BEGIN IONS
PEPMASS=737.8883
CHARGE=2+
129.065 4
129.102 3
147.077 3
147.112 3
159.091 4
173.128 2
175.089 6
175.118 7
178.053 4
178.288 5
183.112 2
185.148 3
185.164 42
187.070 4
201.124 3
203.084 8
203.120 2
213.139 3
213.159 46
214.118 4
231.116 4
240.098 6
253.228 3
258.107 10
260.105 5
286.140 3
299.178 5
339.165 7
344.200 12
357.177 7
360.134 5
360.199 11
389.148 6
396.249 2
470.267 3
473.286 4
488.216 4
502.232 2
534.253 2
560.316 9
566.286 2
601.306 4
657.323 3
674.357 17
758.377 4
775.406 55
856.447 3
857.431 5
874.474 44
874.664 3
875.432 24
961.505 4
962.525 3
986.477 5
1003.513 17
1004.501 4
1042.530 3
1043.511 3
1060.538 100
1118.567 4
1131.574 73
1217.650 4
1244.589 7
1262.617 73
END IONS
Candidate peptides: {"LVMAGEVTNSLGQR": "high"}
Mods: none
Chemical formula: C61H107N19O21S
Calculated monoisotopic mass: 1473.7610 Da
Bond coverage: 11 of 13
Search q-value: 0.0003
Neutral mass: 1473.762 Da
Matched peaks: 129.065 int AG | 173.128 int VT-28 | 175.089 int MA-28 | 175.118 y1 | 183.112 int VT-18 | 185.164 a2 | 187.070 int GE | 201.124 int VT | 203.084 int MA | 203.120 int VM-28 | 213.159 b2 | 231.116 int VM | 240.098 int AGE-18 | 258.107 int AGE | 260.105 int MAG | 286.140 int GEV | 344.200 b3 | 357.177 int AGEV | 360.199 y3 | 389.148 int MAGE | 473.286 y4 | 560.316 y5 | 566.286 y11(2+) | 601.306 b6 | 674.357 y6 | 758.377 y7-17 | 775.406 y7 | 874.474 y8 | 1003.513 y9 | 1042.530 y10-18 | 1043.511 y10-17 | 1060.538 y10 | 1131.574 y11 | 1262.617 y12

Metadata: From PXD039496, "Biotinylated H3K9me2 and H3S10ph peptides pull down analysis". Source species: Mus musculus. Sample details: strain: EGFP-SSC cell line; material: spermatogonial stem cell lysate; time: 48 h differentiation co-culture; extract: biotin-streptavidin peptide pull-down, on-bead digest. The proteins were cleaved with trypsin. The instrument used was Orbitrap Fusion Lumos. The software merged each recognised isotope cluster into one peak at charge 1.